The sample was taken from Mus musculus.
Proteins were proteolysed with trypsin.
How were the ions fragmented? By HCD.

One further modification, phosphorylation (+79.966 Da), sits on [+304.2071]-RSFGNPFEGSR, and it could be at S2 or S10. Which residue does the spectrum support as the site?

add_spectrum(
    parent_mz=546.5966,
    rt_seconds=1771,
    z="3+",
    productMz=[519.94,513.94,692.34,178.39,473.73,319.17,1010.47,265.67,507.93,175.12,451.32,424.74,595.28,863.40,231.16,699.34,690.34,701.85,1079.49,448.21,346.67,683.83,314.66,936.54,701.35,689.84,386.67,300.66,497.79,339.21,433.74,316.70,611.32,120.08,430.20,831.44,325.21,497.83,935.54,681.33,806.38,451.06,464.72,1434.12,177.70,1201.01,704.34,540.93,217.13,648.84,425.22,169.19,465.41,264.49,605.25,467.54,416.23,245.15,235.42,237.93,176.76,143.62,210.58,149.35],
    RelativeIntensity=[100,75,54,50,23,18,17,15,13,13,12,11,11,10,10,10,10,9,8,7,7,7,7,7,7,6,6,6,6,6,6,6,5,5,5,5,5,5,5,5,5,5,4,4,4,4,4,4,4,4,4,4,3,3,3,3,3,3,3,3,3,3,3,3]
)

S2, not S10, is consistent with y3 at 319.17, b5^2 at 473.73 and y6 at 692.34. The position is S2, as in [+304.2071]-RS[+79.9663]FGNPFEGSR.

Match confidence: secure, 99%
Ion assignments: 513.94 -> p-H3PO4^3, 692.34 -> y6, 473.73 -> b5^2, 319.17 -> y3, 1010.47 -> y9, 265.67 -> b2-H3PO4^2, 175.12 -> y1, 424.74 -> b5-H3PO4^2, 595.28 -> y5, 863.40 -> y8, 231.16 -> b1^2, 1079.49 -> y10-H3PO4, 448.21 -> y4, 346.67 -> y6^2, 314.66 -> b2^2, 339.21 -> b3-H3PO4^2, 611.32 -> b8-H3PO4^2, 120.08 -> F immonium, 430.20 -> y4-H2O, 806.38 -> y7, 464.72 -> b5-H2O^2, 540.93 -> p-NH3^3